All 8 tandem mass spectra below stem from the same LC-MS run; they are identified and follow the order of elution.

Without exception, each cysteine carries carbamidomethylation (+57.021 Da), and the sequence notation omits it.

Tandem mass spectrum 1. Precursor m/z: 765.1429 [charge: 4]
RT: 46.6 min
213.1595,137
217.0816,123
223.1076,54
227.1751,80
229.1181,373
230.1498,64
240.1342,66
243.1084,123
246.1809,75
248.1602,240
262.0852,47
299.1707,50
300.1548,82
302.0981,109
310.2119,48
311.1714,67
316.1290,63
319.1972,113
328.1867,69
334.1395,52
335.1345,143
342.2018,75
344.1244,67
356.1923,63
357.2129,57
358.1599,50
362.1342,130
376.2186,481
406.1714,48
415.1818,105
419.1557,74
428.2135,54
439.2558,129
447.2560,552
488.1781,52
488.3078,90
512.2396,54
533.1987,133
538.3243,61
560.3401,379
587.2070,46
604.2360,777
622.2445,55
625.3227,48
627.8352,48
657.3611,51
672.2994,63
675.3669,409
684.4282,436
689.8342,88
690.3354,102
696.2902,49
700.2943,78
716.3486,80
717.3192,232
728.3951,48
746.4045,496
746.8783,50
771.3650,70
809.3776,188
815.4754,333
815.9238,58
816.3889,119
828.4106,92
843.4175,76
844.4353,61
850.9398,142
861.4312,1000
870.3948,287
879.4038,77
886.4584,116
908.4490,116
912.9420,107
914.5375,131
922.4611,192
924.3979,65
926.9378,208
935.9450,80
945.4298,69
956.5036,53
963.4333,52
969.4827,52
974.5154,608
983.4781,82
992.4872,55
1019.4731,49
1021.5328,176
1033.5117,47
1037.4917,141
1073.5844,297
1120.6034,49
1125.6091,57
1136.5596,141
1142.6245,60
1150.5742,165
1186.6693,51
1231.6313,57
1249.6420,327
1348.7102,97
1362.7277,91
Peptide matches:
- ESYGNALVEVGKEHEDLIVLDADLAGATK at M+1 (99%)
Fragment annotation: y9 = 861.4312, b6-H2O = 604.2360, y10 = 974.5154, y5 = 447.2560, y8 = 746.4045, y4 = 376.2186, y7 = 675.3669, y6 = 560.3401, internal VE = 229.1181, y11 = 1073.5844, b16-H2O++ = 870.3948, y2 = 248.1602, b7-H2O = 717.3192, b17-H2O++ = 926.9378, internal YGN = 335.1345, internal LV = 213.1595, b5-H2O = 533.1987, b3-H2O = 362.1342, internal GNA = 243.1084, b2 = 217.0816, b8-H2O = 816.3889, y3 = 319.1972, internal DAD = 302.0981, internal LDAD = 415.1818, b18-H2O++ = 983.4781, internal LDA = 300.1548, b17++ = 935.9450, internal LI = 227.1751, b16++ = 879.4038, y9-H2O = 843.4175, internal LVE = 342.2018, b4-H2O = 419.1557, b9-H2O = 945.4298, internal VEV = 328.1867, y2-H2O = 230.1498, internal GNAL = 356.1923, b18++ = 992.4872, b6 = 622.2445, y10-H2O = 956.5036, b9 = 963.4333, y7-H2O = 657.3611, y12 = 1186.6693, internal NAL = 299.1707, internal EDL = 358.1599, internal YGNA = 406.1714, y8-H2O = 728.3951, b19-NH3++ = 1033.5117

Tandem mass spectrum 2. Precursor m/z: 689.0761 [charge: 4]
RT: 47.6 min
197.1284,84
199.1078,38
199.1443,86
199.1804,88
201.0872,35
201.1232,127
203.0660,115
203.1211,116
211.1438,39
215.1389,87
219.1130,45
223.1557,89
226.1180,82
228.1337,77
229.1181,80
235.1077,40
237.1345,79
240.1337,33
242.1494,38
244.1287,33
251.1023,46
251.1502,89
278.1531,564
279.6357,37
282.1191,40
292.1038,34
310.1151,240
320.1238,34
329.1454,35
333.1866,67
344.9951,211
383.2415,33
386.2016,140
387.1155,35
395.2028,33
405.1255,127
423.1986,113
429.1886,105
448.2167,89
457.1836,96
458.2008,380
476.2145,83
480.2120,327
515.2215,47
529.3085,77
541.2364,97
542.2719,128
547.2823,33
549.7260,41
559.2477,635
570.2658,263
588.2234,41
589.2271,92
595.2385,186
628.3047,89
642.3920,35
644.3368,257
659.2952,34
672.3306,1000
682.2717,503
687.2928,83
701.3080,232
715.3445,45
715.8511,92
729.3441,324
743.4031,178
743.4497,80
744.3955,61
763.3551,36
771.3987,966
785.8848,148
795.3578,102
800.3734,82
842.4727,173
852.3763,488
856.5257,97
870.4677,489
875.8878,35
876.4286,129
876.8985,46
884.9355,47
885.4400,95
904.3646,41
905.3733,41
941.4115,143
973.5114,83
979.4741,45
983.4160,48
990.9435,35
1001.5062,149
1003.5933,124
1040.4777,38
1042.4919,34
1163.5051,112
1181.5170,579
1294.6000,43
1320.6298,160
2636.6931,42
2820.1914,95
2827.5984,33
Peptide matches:
- RGEDTIVVMFGDHLPTMGLSDSDMK at M+2 (99%)
Fragment annotation: b6 = 672.3306, b7 = 771.3987, b5 = 559.2477, y11 = 1181.5170, y2 = 278.1531, y6 = 682.2717, b8 = 870.4677, y8 = 852.3763, b4 = 458.2008, y4 = 480.2120, b13++ = 729.3441, a6 = 644.3368, internal GDH = 310.1151, y5 = 595.2385, a7 = 743.4031, a8 = 842.4727, b12 = 1320.6298, b9 = 1001.5062, b14++ = 785.8848, y17++ = 941.4115, b7++ = 386.2016, b16-NH3++ = 876.4286, internal SDSD = 405.1255, internal LS = 201.1232, internal SD = 203.0660, internal GDHL = 423.1986, y11-H2O = 1163.5051, y7 = 795.3578, b5-H2O = 541.2364, internal FGDH = 457.1836, b16++ M+1 = 885.4400, internal HL = 251.1502, internal HL-CO = 223.1557, internal TI = 215.1389, internal VV = 199.1443, internal TI-H2O = 197.1284, a9 = 973.5114, y9 = 983.4160, b16++ = 884.9355, y12 = 1294.6000, internal LP = 211.1438, y19++ = 1040.4777, internal PT = 199.1078, y16++ = 875.8878, y18++ = 990.9435, internal FGD = 320.1238

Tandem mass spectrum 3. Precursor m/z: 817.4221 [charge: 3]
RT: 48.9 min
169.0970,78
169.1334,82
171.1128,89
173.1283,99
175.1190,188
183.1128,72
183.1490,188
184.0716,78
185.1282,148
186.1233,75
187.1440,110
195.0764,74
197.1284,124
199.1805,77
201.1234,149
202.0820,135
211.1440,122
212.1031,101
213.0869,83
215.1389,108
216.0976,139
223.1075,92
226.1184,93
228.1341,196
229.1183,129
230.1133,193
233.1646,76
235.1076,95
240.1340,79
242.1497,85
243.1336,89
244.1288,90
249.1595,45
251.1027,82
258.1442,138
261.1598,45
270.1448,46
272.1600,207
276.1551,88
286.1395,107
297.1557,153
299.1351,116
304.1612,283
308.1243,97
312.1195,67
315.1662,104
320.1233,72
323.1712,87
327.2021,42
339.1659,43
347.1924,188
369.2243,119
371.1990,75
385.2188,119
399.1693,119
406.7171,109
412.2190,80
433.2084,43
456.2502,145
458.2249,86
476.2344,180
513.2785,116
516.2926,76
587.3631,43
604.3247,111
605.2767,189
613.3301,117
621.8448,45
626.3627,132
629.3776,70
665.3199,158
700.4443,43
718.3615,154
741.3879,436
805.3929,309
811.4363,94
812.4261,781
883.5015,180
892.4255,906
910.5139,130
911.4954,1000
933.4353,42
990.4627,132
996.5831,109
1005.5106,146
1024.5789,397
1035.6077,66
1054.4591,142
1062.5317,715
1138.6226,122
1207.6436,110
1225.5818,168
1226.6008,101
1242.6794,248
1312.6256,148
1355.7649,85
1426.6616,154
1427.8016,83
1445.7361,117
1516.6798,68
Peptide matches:
- RIDQIN(+0.98)AVLNSYGISSIEEAEK (99%)
Fragment annotation: b8 = 911.4954, y8 = 892.4255, b7 = 812.4261, y10 = 1062.5317, b6 = 741.3879, b9 = 1024.5789, y7 = 805.3929, internal LN = 228.1341, y5 = 605.2767, y3 = 347.1924, a8 = 883.5015, y4 = 476.2344, y6 = 718.3615, y13 = 1426.6616, internal LNS-H2O = 297.1557, internal IS = 201.1234, y12 = 1312.6256, y9 = 1005.5106, b8++ = 456.2502, y2-H2O = 258.1442, internal NS = 202.0820, b5 = 626.3627, internal ID = 229.1183, b10 = 1138.6226, b3 = 385.2188, b11++ = 613.3301, b13 = 1445.7361, b4 = 513.2785, b11-H2O++ = 604.3247, b11-H2O = 1207.6436, a9 = 996.5831, b7++ = 406.7171, internal IE-CO = 215.1389, internal N(+0.98)AV = 286.1395, internal LNS = 315.1662, internal IS-CO = 173.1283, internal SYG = 308.1243, internal SY-CO = 223.1075, internal AV = 171.1128, internal IE = 243.1336, y2 = 276.1551, y4-H2O = 458.2249, internal QI = 242.1497, internal SY = 251.1027, internal NS-H2O = 184.0716, b6++ = 371.1990, internal IS-H2O = 183.1128, internal VLN = 327.2021

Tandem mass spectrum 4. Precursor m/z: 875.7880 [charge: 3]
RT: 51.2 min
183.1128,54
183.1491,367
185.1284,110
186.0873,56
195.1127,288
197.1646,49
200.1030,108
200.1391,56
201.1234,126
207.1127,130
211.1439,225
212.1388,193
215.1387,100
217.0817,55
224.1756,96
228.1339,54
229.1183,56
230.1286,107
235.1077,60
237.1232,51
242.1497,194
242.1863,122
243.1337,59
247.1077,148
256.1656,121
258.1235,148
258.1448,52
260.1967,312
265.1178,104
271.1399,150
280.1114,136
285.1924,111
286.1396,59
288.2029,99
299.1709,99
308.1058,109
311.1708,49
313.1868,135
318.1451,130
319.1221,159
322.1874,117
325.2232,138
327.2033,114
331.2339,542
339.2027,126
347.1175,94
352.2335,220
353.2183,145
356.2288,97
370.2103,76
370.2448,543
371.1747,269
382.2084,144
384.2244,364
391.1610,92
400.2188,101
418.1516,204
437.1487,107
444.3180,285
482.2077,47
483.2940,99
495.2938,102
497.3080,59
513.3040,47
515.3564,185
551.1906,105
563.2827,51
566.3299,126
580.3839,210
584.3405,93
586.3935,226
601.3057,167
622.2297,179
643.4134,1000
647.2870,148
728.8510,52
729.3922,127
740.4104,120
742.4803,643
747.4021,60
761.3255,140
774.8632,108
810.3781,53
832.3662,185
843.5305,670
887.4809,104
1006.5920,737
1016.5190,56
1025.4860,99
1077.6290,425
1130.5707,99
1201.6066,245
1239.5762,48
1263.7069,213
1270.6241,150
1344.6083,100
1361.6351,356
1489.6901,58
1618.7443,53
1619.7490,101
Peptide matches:
- KIQPICFENACWAYTVGAAIAIK at M+1 (99%)
Fragment annotation: y7 = 643.4134, y10 = 1006.5920, y9 = 843.5305, y8 = 742.4803, b3 = 370.2448, y3 = 331.2339, y11 = 1077.6290, internal PI-CO = 183.1491, b11 = 1361.6351, y2 = 260.1967, y4 = 444.3180, internal PIC = 371.1747, b10 = 1201.6066, y6 = 586.3935, internal PI = 211.1439, b3-H2O = 352.2335, y12 = 1263.7069, b5 = 580.3839, internal ACW = 418.1516, internal IQ = 242.1497, y5 = 515.3564, b10++ = 601.3057, internal CW-CO = 319.1221, internal WA = 258.1235, internal PICFE = 647.2870, internal YT-H2O = 247.1077, b3-NH3 = 353.2183, internal PICFEN = 761.3255, internal CF-CO = 280.1114, internal GAAI = 313.1868, internal AY-CO = 207.1127, internal IQP = 339.2027, internal TV = 201.1234, b2 = 242.1863, internal AAI = 256.1656, b6 = 740.4104, internal AAIA = 327.2033, internal AI = 185.1284, internal CF = 308.1058, internal GAA = 200.1030, internal CFE = 437.1487, internal WA-CO = 230.1286, internal CFEN = 551.1906, internal YT = 265.1178, b7 = 887.4809, b13 M+1 = 1619.7490, b11-NH3 = 1344.6083, b9 = 1130.5707, internal VGAA = 299.1709, b2-H2O = 224.1756, internal CW = 347.1175, internal FEN = 391.1610, internal AY = 235.1077, b8 = 1016.5190, internal NA = 186.0873, internal TV-H2O = 183.1128, internal VGA = 228.1339, b13 = 1618.7443, internal TVG = 258.1448, internal YT-CO = 237.1232

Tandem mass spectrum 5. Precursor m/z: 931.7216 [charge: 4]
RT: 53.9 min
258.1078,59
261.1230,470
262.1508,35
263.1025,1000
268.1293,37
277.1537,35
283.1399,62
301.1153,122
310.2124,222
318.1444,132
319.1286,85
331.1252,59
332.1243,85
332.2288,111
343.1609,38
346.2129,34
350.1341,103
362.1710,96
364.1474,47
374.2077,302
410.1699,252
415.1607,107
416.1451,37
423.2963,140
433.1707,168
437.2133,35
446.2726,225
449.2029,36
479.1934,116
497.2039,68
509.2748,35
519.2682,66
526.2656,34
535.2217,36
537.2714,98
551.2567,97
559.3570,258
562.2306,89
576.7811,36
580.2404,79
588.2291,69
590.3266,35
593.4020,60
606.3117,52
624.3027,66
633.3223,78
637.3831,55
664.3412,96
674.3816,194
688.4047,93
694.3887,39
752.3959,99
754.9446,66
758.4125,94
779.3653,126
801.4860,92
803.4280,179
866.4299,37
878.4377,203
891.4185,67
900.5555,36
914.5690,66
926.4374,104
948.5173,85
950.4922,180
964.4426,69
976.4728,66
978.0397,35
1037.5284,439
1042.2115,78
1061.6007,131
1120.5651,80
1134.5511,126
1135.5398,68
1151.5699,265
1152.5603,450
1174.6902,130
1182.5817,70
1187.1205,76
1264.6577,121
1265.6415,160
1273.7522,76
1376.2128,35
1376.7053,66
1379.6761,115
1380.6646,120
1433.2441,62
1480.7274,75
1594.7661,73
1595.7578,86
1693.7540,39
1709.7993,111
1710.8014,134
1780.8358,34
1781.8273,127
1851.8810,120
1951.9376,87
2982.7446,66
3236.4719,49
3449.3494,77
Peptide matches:
- FDFSTPYIYSKPVLIVAADNTDIN(+0.98)SFEDINGKK at M+1 (85%)
Fragment annotation: b2 = 263.1025, internal PY = 261.1230, y10 = 1152.5603, y9 = 1037.5284, internal PYI = 374.2077, y5 = 559.3570, b3 = 410.1699, y4 = 446.2726, internal PVL = 310.2124, y6 = 674.3816, y8 = 950.4922, y7 = 803.4280, y11 = 1265.6415, internal PVLI = 423.2963, y15 = 1710.8014, y16 = 1781.8273, y10-H2O = 1134.5511, internal ADN = 301.1153, y12 = 1380.6646, b4-H2O = 479.1934, y3 = 332.2288, internal DFS = 350.1341, internal PYIYSK = 752.3959, internal PYIY = 537.2714, internal TPY = 362.1710, y18 = 1951.9376, y14 = 1595.7578, internal DFS-H2O = 332.1243, b5-H2O = 580.2404, y11++ = 633.3223, y10-NH3 = 1135.5398, b4 = 497.2039, y16++ = 891.4185, y9++ = 519.2682, y25++ = 1376.7053, y18++ = 976.4728, internal PYIYS = 624.3027, y26++ = 1433.2441, internal PVLIVA = 593.4020, internal AAD = 258.1078, internal DNT = 331.1252, y15-NH3 = 1693.7540, internal DIN = 343.1609, internal STPY = 449.2029, y10++ = 576.7811, internal YI = 277.1537

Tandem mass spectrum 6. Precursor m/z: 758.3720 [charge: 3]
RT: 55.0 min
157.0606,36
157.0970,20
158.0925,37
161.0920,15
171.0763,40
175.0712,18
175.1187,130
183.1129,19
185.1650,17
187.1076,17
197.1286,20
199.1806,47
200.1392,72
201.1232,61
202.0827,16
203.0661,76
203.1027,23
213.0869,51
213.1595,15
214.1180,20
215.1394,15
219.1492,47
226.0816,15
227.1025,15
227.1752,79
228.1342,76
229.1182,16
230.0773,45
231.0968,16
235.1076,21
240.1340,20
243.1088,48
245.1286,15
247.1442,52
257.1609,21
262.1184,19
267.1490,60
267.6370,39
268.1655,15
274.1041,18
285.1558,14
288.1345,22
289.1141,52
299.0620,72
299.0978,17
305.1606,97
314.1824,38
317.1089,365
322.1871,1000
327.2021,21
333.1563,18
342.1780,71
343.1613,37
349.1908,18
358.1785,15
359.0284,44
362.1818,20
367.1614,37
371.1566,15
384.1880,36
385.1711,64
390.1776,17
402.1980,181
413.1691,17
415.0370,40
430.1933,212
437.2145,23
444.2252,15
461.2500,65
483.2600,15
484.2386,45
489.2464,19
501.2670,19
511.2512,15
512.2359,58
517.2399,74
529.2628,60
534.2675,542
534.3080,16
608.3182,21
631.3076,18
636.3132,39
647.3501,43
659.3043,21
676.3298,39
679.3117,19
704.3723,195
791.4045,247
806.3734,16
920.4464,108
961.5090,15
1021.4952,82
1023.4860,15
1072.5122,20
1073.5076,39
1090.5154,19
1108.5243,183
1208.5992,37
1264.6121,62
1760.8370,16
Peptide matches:
- SDNIVFFGGAGVSTESGIPDFR at M+1 (99%)
Fragment annotation: y2 = 322.1871, y4 = 534.2675, b3 = 317.1089, y7 = 791.4045, b4 = 430.1933, y6 = 704.3723, y10 = 1108.5243, a4 = 402.1980, y1 = 175.1187, y8 = 920.4464, y2-NH3 = 305.1606, y9 = 1021.4952, internal NI = 228.1342, b2 = 203.0661, y4-NH3 = 517.2399, internal NI-CO = 200.1392, y12 = 1264.6121, b5 = 529.2628, b5-NH3 = 512.2359, internal VF = 247.1442, a3 = 289.1141, internal PD = 213.0869, internal GGAG = 243.1088, internal VF-CO = 219.1492, internal DN = 230.0773, y5 = 647.3501, y4++ = 267.6370, b6 = 676.3298, y1-NH3 = 158.0925, internal DNI = 343.1613, y3 = 437.2145, internal TE-CO = 203.1027, internal NIV = 327.2021, b6-NH3 = 659.3043, internal GV = 157.0970, y10-H2O = 1090.5154, a5 = 501.2670, internal FGG = 262.1184, internal FGGA = 333.1563, a2 = 175.0712, internal ESG = 274.1041, b4-NH3 = 413.1691, internal VS = 187.1076, b3-H2O = 299.0978, internal IV-CO = 185.1650, internal TE = 231.0968, internal DN-CO = 202.0827, b7-NH3 = 806.3734, y9++ = 511.2512, internal IV = 213.1595, internal GIP = 268.1655, internal GAGV = 285.1558

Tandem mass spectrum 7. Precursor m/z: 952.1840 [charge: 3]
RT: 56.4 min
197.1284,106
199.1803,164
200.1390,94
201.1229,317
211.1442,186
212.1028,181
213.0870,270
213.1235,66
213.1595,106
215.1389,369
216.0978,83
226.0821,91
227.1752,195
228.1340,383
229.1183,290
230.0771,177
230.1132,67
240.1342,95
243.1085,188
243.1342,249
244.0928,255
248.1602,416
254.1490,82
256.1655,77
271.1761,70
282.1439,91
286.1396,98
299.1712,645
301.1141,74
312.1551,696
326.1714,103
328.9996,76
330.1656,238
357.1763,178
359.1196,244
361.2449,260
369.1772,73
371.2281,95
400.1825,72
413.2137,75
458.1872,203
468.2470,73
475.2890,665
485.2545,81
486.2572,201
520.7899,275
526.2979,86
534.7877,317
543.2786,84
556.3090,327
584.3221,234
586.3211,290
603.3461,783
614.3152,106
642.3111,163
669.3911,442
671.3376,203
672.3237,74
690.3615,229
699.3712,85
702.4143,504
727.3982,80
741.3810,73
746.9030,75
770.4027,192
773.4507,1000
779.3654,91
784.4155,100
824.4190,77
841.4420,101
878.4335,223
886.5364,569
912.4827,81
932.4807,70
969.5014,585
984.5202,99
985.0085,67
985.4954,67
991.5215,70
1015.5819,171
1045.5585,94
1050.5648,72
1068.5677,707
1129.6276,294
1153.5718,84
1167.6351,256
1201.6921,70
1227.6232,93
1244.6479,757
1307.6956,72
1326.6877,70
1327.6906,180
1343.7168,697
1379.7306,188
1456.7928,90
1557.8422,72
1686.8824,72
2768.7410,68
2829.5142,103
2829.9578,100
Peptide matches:
- NAIKELN(+0.98)GAGVVETLVDNEIAVQNLTK at M+1 (90%)
Fragment annotation: y7 = 773.4507, y5 = 603.3461, y11 = 1244.6479, b11 = 1068.5677, y12 = 1343.7168, internal VET-H2O = 312.1551, y4 = 475.2890, b3 = 299.1712, b10 = 969.5014, y8 = 886.5364, y6 = 702.4143, b6 = 669.3911, y2 = 248.1602, internal VQ = 228.1340, internal TL = 215.1389, b5 = 556.3090, internal LN(+0.98)-CO = 201.1229, b11++ = 534.7877, y10 = 1129.6276, internal LN(+0.98) = 229.1183, y5-NH3 = 586.3211, y3 = 361.2449, b12 = 1167.6351, internal NE = 244.0928, internal EL = 243.1342, internal DNE = 359.1196, internal VET = 330.1656, b12++ = 584.3221, b14-H2O++ = 690.3615, internal VDNE = 458.1872, internal KELN(+0.98) = 486.2572, internal QN = 243.1085, y12-NH3 M+1 = 1327.6906, internal NEI = 357.1763, internal DN = 230.0771, y9 = 1015.5819, internal TL-H2O = 197.1284, y11-NH3++ = 614.3152, internal LV = 213.1595, b8 = 841.4420, b7 = 784.4155, internal LN(+0.98)G = 286.1396, internal IKE = 371.2281, internal VQ-CO = 200.1390, y11-NH3 = 1227.6232, internal NE-H2O = 226.0821, b3-NH3 = 282.1439, y13 = 1456.7928, b14++ = 699.3712, internal NE-CO = 216.0978, b10++ = 485.2545, b9 = 912.4827, b8-NH3 = 824.4190, internal GVV = 256.1655, internal AVQN = 413.2137, b15-H2O++ = 746.9030, internal N(+0.98)GAG = 301.1141, b11-H2O = 1050.5648, y15 = 1686.8824, y14 = 1557.8422, y12-NH3 = 1326.6877, a3 = 271.1761

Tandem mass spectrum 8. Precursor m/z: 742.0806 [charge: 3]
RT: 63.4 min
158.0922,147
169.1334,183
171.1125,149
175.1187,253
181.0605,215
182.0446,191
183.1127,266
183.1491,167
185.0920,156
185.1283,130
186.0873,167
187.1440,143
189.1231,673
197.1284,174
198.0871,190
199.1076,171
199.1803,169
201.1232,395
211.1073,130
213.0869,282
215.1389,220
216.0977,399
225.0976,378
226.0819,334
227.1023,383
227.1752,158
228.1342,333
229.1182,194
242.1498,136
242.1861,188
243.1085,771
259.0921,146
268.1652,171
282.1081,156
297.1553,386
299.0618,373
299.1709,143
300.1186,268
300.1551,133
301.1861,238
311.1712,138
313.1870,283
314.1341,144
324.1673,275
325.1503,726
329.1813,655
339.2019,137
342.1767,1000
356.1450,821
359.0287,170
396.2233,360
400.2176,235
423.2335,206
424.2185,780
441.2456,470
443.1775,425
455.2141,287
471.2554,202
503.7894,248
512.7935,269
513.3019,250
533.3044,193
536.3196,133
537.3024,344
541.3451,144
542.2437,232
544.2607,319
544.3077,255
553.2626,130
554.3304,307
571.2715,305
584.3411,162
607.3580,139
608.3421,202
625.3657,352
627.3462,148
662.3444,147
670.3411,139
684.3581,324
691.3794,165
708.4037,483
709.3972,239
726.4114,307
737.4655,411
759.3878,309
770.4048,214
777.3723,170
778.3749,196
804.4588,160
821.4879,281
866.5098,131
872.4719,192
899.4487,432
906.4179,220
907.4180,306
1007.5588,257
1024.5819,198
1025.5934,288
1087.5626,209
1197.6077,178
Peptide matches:
- QNVVLATINALSQLKSPEEVA (99%)
Fragment annotation: b3 = 342.1767, internal PEE = 356.1450, b4-NH3 = 424.2185, b2 = 243.1085, b3-NH3 = 325.1503, y2 = 189.1231, internal TIN = 329.1813, b7-H2O = 708.4037, b4 = 441.2456, internal SPEE = 443.1775, b2-H2O = 225.0976, b6 = 625.3657, b5-NH3 = 537.3024, b2-NH3 = 226.0819, y13-H2O++ = 684.3581, y5 = 544.2607, y7 = 759.3878, b5 = 554.3304, b7 = 726.4114, internal PEEV = 455.2141, internal NVV = 313.1870, b8-H2O = 821.4879, b3-H2O = 324.1673, b10-NH3 = 1007.5588, internal ATIN = 400.2176, y10 = 1087.5626, b4-H2O = 423.2335, b6-NH3 = 608.3421, b10 = 1024.5819, y8 = 872.4719, y2-H2O = 171.1125, y12-H2O++ = 627.3462, internal SPE = 314.1341, internal INA = 299.1709, b6-H2O = 607.3580, internal TIN-H2O = 311.1712, y3-H2O = 300.1551, b5-H2O = 536.3196

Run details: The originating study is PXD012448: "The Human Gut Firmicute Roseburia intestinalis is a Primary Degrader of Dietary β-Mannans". Sample source (organism): Roseburia intestinalis L1-82. Experimental condition: strain: L1-82; genome: PRJNA30005; medium: YCFA with 0.5% acetylated galactoglucomannan; time: mid-exponential phase. Digested with trypsin. Recorded with HCD fragmentation (instrument: Q Exactive).